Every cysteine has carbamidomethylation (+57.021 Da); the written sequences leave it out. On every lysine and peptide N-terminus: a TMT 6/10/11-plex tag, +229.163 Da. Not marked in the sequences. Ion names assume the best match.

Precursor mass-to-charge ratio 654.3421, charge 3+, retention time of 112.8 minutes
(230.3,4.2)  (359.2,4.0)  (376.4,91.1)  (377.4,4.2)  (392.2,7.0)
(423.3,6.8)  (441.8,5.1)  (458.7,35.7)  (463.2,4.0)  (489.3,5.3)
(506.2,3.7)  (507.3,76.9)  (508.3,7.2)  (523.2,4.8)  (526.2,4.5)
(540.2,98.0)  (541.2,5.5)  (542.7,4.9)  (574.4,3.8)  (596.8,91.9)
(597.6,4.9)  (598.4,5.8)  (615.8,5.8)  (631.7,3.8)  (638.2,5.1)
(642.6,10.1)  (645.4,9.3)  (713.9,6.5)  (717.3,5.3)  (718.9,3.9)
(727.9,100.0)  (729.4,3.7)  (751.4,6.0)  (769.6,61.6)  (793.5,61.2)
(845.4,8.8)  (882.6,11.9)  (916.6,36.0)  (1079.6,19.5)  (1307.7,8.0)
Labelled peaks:
y1 +K: 376.4
y2 +M: 507.3
y4 +DF: 769.6
y5 +I: 882.6
y5++: 441.8
b1 +E: 359.2
b4 +QTE: 717.3
b5 +Q: 845.4
b6 +A: 916.6
b6++: 458.7
b7 +Y: 1079.6
b7++: 540.2
b8++ +I: 596.8
b9 +D: 1307.7
b10++ +F: 727.9
b11++ +M: 793.5
y2-H2O: 489.3
b9-H2O++: 645.4
b10-H2O++: 718.9
y1 isotope: 377.4
y2 isotope: 508.3
Best match: EQTEQAYIDFMK [firm, 99%]
Modified residues: only the fixed ones
Chemical formula: C82[13C]8H139N17[15N]2O27S
Mass error: +1.4 ppm
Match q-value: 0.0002
Source protein: Uncharacterized protein (PAPYR_7772, A0ABQ8UHE5)
Location: 1347-1358
Observed mass: 1960.004 Da

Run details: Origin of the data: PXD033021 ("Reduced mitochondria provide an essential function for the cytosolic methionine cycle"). This one is from Paratrimastix pyriformis. Sample details: material: cells; tmt channels: differential centrifugation subcellular fractions (LOPIT). The sample was digested using trypsin. Data were collected with CID fragmentation on Orbitrap Fusion. Fragment m/z values are accurate only to about 0.5.